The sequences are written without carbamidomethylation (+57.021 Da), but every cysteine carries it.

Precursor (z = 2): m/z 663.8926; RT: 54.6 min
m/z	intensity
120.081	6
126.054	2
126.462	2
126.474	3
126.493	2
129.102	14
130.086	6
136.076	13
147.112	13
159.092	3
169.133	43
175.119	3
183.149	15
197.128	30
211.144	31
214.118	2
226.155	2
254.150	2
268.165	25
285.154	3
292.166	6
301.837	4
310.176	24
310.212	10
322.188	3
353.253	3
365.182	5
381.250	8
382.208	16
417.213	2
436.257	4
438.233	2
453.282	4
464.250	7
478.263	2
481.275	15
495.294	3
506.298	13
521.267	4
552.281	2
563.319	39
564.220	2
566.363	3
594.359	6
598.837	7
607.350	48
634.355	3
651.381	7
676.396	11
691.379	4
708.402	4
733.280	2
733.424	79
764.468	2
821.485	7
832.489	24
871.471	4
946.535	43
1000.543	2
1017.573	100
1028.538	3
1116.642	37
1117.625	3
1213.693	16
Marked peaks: {"y1 +K": 147.112, "y2 +Y": 310.176, "y4 +PV": 506.298, "y5 +G": 563.319, "y6 +I": 676.396, "y7 +G": 733.424, "y8 +V": 832.489, "y9 +N": 946.535, "y10 +A": 1017.573, "y11 +V": 1116.642, "y12 +P": 1213.693, "y12^2": 607.350, "b2 +IP": 211.144, "b3 +V": 310.212, "b4 +A": 381.250, "b5 +N": 495.294, "b6 +V": 594.359, "b7 +G": 651.381, "b8 +I": 764.468, "b9 +G": 821.485, "y1-H2O": 129.102, "y1-NH3": 130.086, "y2-H2O": 292.166, "y10-NH3": 1000.543, "y12-NH3^2": 598.837, "b5-NH3": 478.263, "b7-NH3": 634.355, "a2": 183.149, "a4": 353.253, "a6": 566.363, "int(PV-CO)": 169.133, "int(PV)": 197.128, "int(NV)": 214.118, "int(GPV)": 254.150, "int(PVA)": 268.165, "int(VAN)": 285.154, "int(PVAN)": 382.208, "int(GPVY)": 417.213, "int(PVANV)": 481.275, "imm(Y)": 136.076}
Putative peptide: IPVANVGIGPVYK (very strong)
Monoisotopic mass: 1325.7707 Da
Backbone bonds with an ion: 11 of 12
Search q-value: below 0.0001
Organism: Sordaria macrospora
Observed mass: 1325.771 Da
Order not fixed by the main ion series: P10-V11

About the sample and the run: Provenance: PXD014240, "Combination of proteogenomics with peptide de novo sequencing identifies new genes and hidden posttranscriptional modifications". The origin of the sample is Sordaria macrospora. Sample details: strain: R19027 (wild type); genotype: wild type; genome: PRJNA391581; material: mycelium; time: 7 days; medium: BMM liquid medium; method: trypsin digestion, pH 8. The proteins had been digested by trypsin.